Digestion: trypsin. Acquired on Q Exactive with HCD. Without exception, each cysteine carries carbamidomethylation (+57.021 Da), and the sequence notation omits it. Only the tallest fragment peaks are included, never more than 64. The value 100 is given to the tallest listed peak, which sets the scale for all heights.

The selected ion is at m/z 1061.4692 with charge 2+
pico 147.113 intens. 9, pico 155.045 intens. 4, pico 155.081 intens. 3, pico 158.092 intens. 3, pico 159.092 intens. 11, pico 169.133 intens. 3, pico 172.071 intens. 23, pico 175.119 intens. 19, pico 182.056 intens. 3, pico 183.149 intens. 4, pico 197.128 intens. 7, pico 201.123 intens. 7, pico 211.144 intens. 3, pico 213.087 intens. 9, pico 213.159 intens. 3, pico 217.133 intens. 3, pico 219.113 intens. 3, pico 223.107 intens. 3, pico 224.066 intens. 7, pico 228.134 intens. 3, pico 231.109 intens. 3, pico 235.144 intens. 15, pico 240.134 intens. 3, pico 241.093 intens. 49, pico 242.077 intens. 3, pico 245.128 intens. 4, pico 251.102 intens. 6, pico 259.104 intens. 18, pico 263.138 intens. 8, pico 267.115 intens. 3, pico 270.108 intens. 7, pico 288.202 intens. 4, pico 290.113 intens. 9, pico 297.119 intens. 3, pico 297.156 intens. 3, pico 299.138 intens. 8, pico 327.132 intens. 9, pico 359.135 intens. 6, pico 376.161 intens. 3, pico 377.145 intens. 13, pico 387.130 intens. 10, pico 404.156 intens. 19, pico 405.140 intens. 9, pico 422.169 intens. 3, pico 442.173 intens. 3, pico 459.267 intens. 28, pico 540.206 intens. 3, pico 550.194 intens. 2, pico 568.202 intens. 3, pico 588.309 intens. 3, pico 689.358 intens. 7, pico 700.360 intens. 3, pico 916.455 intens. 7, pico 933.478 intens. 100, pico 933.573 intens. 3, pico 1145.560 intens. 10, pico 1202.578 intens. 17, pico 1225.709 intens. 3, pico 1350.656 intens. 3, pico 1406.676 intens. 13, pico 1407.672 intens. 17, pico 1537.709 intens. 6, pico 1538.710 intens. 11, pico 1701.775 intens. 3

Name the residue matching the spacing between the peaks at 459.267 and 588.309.
Observed 129.042, residue mass 129.043, matched to glutamate (E).

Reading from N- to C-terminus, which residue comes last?
That is arginine (R).

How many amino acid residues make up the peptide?
It contains 19 residues.

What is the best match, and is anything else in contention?
NGSYYMGFGPDPFTEGNLR 99%

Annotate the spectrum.
155.045 b2-NH3; 155.081 internal GP; 158.092 y1-NH3; 172.071 b2; 175.119 y1; 213.087 internal PD; 217.133 internal PF-CO; 223.107 internal SY-CO; 228.134 internal NL; 231.109 a3; 241.093 b3-H2O; 242.077 b3-NH3; 245.128 internal PF; 251.102 internal SY; 259.104 b3; 270.108 internal GPD; 288.202 y2; 299.138 internal YY-CO; 327.132 internal YY; 404.156 b4-H2O; 405.140 b4-NH3; 422.169 b4; 459.267 y4; 568.202 b5-NH3; 588.309 y5; 689.358 y6; 916.455 y8-NH3; 933.478 y8; 1145.560 y10; 1202.578 y11; 1406.676 y13; 1407.672 y13+i; 1537.709 y14; 1538.710 y14+i

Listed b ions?
b2, b3 and b4.

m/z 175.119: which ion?
Peak at m/z 175.119, assigned y1: the last residue (R), charge 1+.